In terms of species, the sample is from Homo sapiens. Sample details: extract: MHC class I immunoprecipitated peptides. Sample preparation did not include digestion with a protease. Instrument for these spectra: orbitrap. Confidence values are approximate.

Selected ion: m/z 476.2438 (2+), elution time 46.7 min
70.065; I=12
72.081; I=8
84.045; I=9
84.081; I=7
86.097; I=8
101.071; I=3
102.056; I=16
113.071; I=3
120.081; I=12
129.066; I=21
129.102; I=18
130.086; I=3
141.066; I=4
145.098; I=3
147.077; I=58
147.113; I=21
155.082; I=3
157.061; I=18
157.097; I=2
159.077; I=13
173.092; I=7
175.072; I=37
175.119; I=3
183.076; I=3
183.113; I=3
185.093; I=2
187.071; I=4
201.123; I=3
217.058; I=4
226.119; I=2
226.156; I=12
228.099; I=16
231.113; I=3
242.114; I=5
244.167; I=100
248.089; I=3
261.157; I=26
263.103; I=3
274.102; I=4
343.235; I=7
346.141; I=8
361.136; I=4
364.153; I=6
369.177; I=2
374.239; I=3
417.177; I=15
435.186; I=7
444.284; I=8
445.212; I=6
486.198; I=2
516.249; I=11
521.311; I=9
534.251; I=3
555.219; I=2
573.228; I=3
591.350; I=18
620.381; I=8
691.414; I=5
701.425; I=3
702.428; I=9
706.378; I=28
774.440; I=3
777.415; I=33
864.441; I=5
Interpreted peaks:
| m/z | ion |
|---|---|
| 70.065 | imm P |
| 72.081 | imm V |
| 84.081 | imm K-NH3 |
| 120.081 | imm F |
| 129.102 | y1-H2O+ |
| 130.086 | y1-NH3+ |
| 141.066 | internal SA-H2O |
| 147.077 | a2+ |
| 147.113 | y1+ |
| 157.061 | b2-H2O+ |
| 159.077 | internal SA |
| 175.072 | b2+ |
| 183.113 | internal TV-H2O |
| 187.071 | internal AD |
| 201.123 | internal TV |
| 226.156 | y2-H2O+ |
| 228.099 | b3-H2O+ |
| 244.167 | y2+ |
| 263.103 | internal DF |
| 274.102 | internal SAD |
| 343.235 | y3+ |
| 346.141 | internal DFT-H2O |
| 361.136 | b4+ |
| 364.153 | internal DFT |
| 435.186 | internal ADFT |
| 444.284 | y4+ |
| 591.350 | y5+ |
| 706.378 | y6+ |
| 777.415 | y7+ |
| 864.441 | y8+ |
Sequences that fit: {"SSADFTVPK": "secure"}
Modified residues: none
Calculated monoisotopic mass: 950.4709 Da
Bond coverage: 8 of 8
Neutral mass: 950.473 Da